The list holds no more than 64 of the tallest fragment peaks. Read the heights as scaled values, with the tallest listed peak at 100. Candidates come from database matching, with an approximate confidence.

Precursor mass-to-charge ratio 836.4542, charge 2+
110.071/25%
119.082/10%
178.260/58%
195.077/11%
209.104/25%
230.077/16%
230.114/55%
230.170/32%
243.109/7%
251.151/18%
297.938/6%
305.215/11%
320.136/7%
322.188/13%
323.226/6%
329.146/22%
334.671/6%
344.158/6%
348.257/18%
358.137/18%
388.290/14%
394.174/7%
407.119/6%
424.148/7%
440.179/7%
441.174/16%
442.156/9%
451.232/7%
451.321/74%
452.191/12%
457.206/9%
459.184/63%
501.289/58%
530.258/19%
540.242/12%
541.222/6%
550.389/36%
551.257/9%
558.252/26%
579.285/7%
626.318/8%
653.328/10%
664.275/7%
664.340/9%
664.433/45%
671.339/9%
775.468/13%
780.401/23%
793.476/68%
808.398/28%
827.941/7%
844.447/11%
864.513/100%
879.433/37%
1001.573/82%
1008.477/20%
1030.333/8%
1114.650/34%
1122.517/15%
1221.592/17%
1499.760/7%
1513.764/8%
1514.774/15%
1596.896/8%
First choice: TQNDVLHAENVK[TMTpro], probability 99%
Monoisotopic mass: 1670.8912 Da | Explained intensity: 79% | Bond coverage: 10 of 11 | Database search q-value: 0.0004 | Taxon: Mus musculus
Explained peaks:
| m/z | ion |
|---|---|
| 110.071 | immonium H |
| 209.104 | int(HA) |
| 230.077 | int(ND) |
| 230.114 | b(2) |
| 243.109 | int(QN) |
| 251.151 | int(LH) |
| 305.215 | cleaved tag |
| 322.188 | int(LHA) |
| 329.146 | int(NDV) |
| 344.158 | b(3) |
| 358.137 | int(QND) |
| 441.174 | b(4)-H2O |
| 442.156 | b(4)-NH3 |
| 451.232 | int(LHAE) |
| 451.321 | y(1) |
| 452.191 | int(HAEN) |
| 457.206 | int(QNDV) |
| 459.184 | b(4) |
| 501.289 | y(6)^2+ |
| 530.258 | a(5) |
| 540.242 | b(5)-H2O |
| 541.222 | b(5)-NH3 |
| 550.389 | y(2) |
| 558.252 | b(5) |
| 653.328 | b(6)-H2O |
| 664.433 | y(3) |
| 671.339 | b(6) |
| 775.468 | y(4)-H2O |
| 780.401 | a(7) |
| 793.476 | y(4) |
| 808.398 | b(7) |
| 827.941 | parent-NH3^2+ |
| 864.513 | y(5) |
| 879.433 | b(8) |
| 1001.573 | y(6) |
| 1008.477 | b(9) |
| 1114.650 | y(7) |
| 1122.517 | b(10) |
| 1221.592 | b(11) |

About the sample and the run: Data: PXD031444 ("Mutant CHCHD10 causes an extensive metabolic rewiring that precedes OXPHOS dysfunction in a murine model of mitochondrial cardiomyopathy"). Sample origin: Mus musculus. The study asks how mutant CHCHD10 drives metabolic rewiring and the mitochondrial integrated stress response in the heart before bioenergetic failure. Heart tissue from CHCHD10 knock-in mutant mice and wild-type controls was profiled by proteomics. Sample details: material: heart. The peptides come from proteins digested with trypsin. Fragmentation was carried out by HCD, with Orbitrap Fusion Lumos as the instrument.